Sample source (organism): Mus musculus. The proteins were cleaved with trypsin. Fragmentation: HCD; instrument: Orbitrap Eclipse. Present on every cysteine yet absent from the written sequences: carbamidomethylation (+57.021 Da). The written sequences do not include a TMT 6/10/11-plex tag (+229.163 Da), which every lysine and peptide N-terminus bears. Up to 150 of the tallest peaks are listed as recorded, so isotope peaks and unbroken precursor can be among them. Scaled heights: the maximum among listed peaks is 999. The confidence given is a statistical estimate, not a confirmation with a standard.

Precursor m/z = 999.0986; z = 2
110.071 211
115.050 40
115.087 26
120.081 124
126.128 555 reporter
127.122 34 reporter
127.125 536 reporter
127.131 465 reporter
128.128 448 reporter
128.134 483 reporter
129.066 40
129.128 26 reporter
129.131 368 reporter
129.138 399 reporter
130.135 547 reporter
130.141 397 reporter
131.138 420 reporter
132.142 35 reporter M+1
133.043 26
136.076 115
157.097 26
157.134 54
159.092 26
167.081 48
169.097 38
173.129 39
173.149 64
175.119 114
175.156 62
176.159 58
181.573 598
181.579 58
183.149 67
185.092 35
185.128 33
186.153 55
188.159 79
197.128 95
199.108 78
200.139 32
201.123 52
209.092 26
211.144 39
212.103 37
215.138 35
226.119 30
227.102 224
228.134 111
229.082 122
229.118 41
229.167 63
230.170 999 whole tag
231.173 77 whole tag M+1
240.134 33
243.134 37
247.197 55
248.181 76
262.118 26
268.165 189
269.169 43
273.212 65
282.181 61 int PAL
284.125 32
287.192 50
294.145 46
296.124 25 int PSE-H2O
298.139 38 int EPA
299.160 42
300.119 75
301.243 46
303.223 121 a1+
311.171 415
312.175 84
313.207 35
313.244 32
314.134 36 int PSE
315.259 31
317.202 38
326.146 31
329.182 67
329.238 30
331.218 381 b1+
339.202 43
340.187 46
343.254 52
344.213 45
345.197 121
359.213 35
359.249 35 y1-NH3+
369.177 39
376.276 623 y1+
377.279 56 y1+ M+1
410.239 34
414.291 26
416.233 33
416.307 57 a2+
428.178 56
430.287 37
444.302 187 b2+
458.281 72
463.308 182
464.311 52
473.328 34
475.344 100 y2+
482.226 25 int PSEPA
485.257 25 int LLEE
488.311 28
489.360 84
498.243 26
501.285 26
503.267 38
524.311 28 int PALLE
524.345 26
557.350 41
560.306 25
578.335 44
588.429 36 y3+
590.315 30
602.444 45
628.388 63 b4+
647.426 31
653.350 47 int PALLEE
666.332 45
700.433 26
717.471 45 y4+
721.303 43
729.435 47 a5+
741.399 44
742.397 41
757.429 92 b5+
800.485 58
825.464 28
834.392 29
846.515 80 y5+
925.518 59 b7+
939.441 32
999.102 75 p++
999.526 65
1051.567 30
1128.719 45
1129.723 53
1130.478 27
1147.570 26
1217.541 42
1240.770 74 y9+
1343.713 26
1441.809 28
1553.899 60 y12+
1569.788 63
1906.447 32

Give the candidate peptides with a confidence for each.
TLPSEPALLEELVK [confident]